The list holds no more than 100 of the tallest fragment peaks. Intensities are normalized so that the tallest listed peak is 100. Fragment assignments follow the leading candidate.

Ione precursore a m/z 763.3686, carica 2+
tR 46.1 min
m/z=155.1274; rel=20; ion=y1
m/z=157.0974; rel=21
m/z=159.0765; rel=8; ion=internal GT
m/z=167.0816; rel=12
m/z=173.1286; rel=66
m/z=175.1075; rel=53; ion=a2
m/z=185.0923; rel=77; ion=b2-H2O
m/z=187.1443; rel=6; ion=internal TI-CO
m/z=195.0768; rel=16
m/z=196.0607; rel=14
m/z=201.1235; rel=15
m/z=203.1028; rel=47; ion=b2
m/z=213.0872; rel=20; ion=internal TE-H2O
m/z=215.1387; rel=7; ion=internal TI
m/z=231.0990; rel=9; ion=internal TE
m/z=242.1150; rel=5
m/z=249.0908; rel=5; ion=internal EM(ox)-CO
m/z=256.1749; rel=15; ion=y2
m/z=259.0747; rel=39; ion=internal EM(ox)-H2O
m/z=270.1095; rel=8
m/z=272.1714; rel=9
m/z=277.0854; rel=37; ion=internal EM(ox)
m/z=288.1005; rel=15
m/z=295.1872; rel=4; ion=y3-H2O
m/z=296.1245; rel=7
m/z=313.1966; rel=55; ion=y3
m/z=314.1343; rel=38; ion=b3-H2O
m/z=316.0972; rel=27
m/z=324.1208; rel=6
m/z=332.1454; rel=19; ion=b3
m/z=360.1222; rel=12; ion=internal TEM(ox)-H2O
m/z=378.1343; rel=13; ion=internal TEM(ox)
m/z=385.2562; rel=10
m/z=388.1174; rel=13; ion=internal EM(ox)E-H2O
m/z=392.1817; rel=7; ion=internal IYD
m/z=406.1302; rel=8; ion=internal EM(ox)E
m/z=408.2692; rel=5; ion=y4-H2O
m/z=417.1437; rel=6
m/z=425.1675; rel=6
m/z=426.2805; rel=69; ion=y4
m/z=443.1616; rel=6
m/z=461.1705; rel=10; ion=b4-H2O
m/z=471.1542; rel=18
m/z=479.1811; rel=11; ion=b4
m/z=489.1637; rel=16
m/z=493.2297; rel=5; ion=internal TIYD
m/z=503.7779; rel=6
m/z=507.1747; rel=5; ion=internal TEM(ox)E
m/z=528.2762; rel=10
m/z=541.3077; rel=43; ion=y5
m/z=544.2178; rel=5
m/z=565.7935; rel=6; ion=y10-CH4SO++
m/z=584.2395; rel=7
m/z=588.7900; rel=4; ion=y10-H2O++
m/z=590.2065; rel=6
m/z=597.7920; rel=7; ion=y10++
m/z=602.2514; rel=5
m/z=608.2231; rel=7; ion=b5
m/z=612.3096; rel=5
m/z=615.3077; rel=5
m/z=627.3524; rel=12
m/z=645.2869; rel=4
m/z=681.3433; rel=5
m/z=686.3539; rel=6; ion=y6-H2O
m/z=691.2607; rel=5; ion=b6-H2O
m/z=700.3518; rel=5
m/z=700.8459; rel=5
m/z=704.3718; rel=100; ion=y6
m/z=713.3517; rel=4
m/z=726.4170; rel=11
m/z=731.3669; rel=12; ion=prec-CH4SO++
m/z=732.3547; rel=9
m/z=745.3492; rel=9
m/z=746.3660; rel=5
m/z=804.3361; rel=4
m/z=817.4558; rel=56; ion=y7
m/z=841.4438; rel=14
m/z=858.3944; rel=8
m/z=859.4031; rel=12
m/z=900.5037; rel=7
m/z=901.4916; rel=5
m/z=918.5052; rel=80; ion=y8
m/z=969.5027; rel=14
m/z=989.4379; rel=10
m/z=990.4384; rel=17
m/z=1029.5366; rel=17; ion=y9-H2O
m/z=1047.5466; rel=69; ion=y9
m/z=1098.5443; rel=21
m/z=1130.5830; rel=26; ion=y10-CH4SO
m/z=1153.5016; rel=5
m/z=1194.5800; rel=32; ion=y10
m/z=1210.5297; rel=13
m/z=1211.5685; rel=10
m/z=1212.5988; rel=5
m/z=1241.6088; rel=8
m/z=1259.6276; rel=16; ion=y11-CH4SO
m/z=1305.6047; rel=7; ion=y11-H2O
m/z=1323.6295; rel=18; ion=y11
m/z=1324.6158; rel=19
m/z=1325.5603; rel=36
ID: TTEM(ox)ETIYDLGTK(+8)
Confidence: 0.99
Also possible: none close
PTMs: oxidation on M4 and a heavy SILAC label on K13 | Elemental formula: C58[13C]6H104N12[15N]2O26S | Monoisotopic mass: 1524.7109 Da | Share of listed intensity explained: 65% | Protein: RuvB-like 2 (RUVBL2, Q9Y230) | Protein's organism: Homo sapiens | Residues the ladder does not order: none

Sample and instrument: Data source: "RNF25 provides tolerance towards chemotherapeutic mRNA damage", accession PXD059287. Sample from Homo sapiens. The study asks how cells tolerate RNA damage caused by the chemotherapeutic nucleoside analogue azacytidine, and identifies RNF25 as a resistance factor and GCN1/GCN2 as mediators of the integrated stress response. Triple-SILAC-labelled HAP1 cells of different genotypes (control AAVS, RNF25, GCN1 or GCN2 knockout) were treated with cytidine or azacytidine for 4 hours. Labels were pooled, and ubiquitylome (diGly) and phosphoproteome enrichments were analysed. Experimental condition: strain: HAP1; material: cells; dose: 5 µM; time: 4 hours; extract: diGly (ubiquitin remnant) peptide enrichment. The enzyme used for digestion was trypsin. Mass spectrometer Q Exactive Plus, fragmentation HCD.